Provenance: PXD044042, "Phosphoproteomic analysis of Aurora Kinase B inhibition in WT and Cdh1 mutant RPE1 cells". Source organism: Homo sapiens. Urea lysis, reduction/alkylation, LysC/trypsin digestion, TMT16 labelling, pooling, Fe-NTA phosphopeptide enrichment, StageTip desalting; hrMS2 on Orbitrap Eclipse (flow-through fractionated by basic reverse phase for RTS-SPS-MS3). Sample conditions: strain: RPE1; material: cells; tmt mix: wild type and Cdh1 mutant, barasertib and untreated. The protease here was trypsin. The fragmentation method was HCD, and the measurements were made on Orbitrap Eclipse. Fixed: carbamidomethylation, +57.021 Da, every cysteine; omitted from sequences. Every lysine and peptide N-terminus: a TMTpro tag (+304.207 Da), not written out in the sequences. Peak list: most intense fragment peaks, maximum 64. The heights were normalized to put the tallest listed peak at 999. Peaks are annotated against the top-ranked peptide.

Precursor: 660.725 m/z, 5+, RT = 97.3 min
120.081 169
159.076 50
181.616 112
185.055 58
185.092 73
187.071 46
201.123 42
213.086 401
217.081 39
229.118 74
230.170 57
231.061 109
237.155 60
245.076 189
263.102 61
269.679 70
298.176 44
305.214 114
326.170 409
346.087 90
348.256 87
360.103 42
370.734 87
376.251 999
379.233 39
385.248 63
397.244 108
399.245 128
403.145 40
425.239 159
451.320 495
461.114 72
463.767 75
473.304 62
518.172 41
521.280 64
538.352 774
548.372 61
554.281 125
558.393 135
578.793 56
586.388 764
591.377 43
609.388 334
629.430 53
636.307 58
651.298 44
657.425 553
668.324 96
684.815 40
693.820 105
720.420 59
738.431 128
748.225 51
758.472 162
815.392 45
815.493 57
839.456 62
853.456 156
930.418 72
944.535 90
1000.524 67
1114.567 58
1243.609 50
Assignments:
376.251 → b1
538.352 → y2
586.388 → b3
657.425 → b4
451.320 → y1
326.170 → internal EVP
213.086 → internal PD
609.388 → y3
245.076 → internal ED
120.081 → F immonium
758.472 → b5
425.239 → internal VPDL
853.456 → y5
558.393 → a3
738.431 → y4
554.281 → internal PDLVE
305.214 → intact tag
231.061 → internal DD
668.324 → internal PDLVEN
944.535 → b7
346.087 → internal DDD
348.256 → a1
229.118 → internal EV
185.092 → internal PD-CO
461.114 → internal DDDD
269.679 → y2++
1000.524 → y6
473.304 → b2
263.102 → internal FD
720.420 → y4-H2O
1114.567 → y7
815.493 → b6
629.430 → a4
1243.609 → y8
159.076 → internal TG
187.071 → internal GE
591.377 → y3-H2O
360.103 → internal EDD
201.123 → internal EV-CO
403.145 → internal TGED
217.081 → internal ED-CO
Best hit: APLATGEDDDDEVPDLVENFDEASK
Confidence: firm
PTMs: only the fixed ones | Chemical formula: C129[13C]14H221N29[15N]4O55 | Matched intensity: 83% | From protein: Transcription factor BTF3 (BTF3, P20290) | Protein positions: 178-202 | Taxon: Homo sapiens | Order not shown by the fragments: D8-V17